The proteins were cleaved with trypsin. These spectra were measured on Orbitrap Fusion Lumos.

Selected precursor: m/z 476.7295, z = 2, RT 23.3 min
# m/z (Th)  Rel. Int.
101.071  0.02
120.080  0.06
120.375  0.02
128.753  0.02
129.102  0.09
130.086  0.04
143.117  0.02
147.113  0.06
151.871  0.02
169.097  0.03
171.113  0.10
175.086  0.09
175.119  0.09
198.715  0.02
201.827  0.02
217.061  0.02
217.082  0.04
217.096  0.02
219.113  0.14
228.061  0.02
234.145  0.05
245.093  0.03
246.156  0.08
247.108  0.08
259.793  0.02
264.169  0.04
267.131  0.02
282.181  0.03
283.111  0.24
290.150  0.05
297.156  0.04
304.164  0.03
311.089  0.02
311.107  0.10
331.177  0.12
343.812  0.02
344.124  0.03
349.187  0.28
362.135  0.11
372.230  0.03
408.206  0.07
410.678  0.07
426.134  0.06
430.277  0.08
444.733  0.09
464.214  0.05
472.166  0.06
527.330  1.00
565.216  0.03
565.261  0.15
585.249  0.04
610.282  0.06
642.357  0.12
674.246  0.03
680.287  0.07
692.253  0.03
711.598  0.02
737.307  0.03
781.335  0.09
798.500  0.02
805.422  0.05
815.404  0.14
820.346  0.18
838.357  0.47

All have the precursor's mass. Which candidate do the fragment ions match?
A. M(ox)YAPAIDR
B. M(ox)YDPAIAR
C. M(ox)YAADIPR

Option B. Matches among the b and y ions: 5 for A, 9 for B and 4 for C.

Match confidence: confident
Explained peaks: 175.119 [y(1)], 246.156 [y(2)], 247.108 [b(2)-CH4SO], 264.169 [y(5) 2+], 282.181 [internal PAI], 283.111 [a(2)], 311.107 [b(2)], 362.135 [b(3)-CH4SO], 426.134 [b(3)], 430.277 [y(4)], 444.733 [prec-CH4SO 2+], 527.330 [y(5)], 642.357 [y(6)], 805.422 [y(7)]